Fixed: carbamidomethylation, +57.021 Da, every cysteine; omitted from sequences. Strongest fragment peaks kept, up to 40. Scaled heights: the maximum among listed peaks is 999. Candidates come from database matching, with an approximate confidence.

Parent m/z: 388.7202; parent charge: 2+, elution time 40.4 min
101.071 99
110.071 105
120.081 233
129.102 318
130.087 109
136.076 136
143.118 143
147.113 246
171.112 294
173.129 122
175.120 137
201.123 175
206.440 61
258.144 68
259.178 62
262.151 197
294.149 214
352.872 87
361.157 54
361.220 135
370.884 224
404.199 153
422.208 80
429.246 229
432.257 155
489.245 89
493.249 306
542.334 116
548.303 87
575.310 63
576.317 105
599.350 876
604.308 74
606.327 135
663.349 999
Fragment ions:
147.113 y1 +K
294.149 y2 +M[+15.9949]
422.208 y3 +Q
493.249 y4 +A
606.327 y5 +L
663.349 y6 +G
171.112 b2 +IG
129.102 y1-H2O
130.087 y1-NH3
404.199 y3-H2O
429.246 y4-CH4SO
542.334 y5-CH4SO
599.350 y6-CH4SO
143.118 a2
101.071 immonium Q
Sequence: IGLAQM[+15.9949]K (high)
Modifications: oxidation on M6
Chemical formula: C33H61N9O10S
Calculated monoisotopic mass: 775.4262 Da
Explained intensity: 65%
Cleavages seen: 6 of 6
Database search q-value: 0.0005
Protein match: Mitochondrial import receptor subunit TOM70 (TOM70, P07213)
Location: 546-552

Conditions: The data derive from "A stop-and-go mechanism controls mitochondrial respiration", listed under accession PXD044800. The sample material stems from Saccharomyces cerevisiae. Sample details: material: mitochondria. The protease here was trypsin. The instrument used was Orbitrap Exploris 480.